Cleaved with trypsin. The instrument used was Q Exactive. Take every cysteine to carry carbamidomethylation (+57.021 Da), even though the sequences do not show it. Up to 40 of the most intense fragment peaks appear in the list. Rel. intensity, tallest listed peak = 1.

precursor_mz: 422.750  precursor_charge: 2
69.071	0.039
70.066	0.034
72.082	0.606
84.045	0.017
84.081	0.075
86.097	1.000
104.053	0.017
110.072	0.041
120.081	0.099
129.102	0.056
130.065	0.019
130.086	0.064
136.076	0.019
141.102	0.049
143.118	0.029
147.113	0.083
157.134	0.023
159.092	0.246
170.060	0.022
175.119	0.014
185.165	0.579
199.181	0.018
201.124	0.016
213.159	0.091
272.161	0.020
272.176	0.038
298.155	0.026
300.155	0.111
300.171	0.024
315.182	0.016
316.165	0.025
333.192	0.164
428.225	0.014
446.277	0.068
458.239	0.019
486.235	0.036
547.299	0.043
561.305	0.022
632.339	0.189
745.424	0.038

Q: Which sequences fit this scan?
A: VIADLWK (very high, 99%)

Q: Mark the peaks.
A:
ion	m/z
y1	147.113
y2	333.192
y3	446.277
y4	561.305
y5	632.339
y6	745.424
b2	213.159
y1-18	129.102
y1-17	130.086
y2-18	315.182
y2-17	316.165
a2	185.165
internal LW-28	272.176
internal IAD	300.155
internal LW	300.171
internal ADLW	486.235
imm. V	72.082
imm. K-17	84.081
imm. L/I	86.097
imm. W	159.092